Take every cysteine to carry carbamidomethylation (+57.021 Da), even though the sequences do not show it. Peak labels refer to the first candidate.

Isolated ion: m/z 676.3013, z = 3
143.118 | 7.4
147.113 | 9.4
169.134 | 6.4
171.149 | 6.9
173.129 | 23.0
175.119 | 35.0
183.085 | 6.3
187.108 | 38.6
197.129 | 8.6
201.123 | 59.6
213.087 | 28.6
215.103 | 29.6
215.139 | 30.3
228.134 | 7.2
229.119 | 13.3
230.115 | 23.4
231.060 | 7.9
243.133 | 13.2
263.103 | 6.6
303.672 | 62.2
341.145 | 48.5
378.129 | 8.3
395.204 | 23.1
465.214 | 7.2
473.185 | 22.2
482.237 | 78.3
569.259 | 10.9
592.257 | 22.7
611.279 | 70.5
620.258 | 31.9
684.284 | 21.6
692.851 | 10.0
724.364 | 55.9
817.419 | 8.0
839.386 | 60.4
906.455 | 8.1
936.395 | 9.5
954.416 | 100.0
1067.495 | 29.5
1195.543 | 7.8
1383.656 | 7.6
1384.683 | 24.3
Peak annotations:
| m/z | ion |
|---|---|
| 175.119 | y1 |
| 395.204 | y3 |
| 482.237 | y4 |
| 611.279 | y5 |
| 724.364 | y6 |
| 839.386 | y7 |
| 954.416 | y8 |
| 1067.495 | y9 |
| 1195.543 | y10 |
| 243.133 | b2 |
| 473.185 | b4 |
| 620.258 | b5 |
| 465.214 | y4-NH3 |
| 936.395 | y8-H2O |
| 215.139 | a2 |
| 592.257 | a5 |
| 201.123 | internal LD-CO |
| 213.087 | internal PD |
| 229.119 | internal LD |
| 231.060 | internal DD |
| 263.103 | internal DF |
| 341.145 | internal PDQ |
| 378.129 | internal DDF |
| 569.259 | internal PDQLD |
| 684.284 | internal PDQLDD |
Proposed peptide: LEDDFPDQLDDLESGYR
Match confidence: 99%
Mass error: +0.9 ppm | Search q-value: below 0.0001 | Protein match: Septation ring formation regulator EzrA (ezrA, Q8DTQ3) | Residues: 227-243 | Precursor neutral mass: 2025.882 Da

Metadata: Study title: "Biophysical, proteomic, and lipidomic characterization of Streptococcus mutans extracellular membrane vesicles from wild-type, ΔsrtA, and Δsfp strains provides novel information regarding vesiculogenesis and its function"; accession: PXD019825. Species of origin: Streptococcus mutans serotype C. Sample conditions: material: cytoplasmic membrane; medium: Terleckyj defined medium; genotype: wild type. Proteins were digested with trypsin. MS used: Q Exactive HF.